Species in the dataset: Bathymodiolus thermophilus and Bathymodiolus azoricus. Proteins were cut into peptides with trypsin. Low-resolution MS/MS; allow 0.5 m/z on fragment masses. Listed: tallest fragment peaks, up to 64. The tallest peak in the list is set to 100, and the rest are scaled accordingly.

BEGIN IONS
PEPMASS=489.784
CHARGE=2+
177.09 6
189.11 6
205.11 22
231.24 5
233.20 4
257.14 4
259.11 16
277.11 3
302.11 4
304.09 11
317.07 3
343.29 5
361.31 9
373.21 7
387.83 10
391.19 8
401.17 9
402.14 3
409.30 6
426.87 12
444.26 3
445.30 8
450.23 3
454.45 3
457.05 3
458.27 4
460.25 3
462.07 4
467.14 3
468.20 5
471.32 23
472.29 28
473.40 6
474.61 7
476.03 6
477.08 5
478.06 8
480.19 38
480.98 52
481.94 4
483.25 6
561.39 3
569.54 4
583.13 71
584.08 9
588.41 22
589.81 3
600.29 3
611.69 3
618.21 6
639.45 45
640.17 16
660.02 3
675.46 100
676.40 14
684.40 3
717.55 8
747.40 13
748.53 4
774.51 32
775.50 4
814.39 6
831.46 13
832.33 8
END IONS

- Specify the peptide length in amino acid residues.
  9 residues.

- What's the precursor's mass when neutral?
  977.553 Da; that is (m/z − 1.00728) times 2.

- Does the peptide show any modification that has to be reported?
  Negative.

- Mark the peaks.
  361.31 -> y3, 588.41 -> y5, 675.46 -> y6, 774.51 -> y7, 387.83 -> y7^2, 831.46 -> y8, 205.11 -> b2, 304.09 -> b3, 391.19 -> b4, 343.29 -> y3-18, 471.32 -> y4-18, 373.21 -> b4-18, 600.29 -> b6-18, 177.09 -> a2, 472.29 -> b5-18 or y4-17, 480.98 -> p-18^2, 676.40 -> y6 isotope, 775.50 -> y7 isotope, 832.33 -> y8 isotope

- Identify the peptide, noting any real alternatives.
  1. FGVSVQTIK [99%]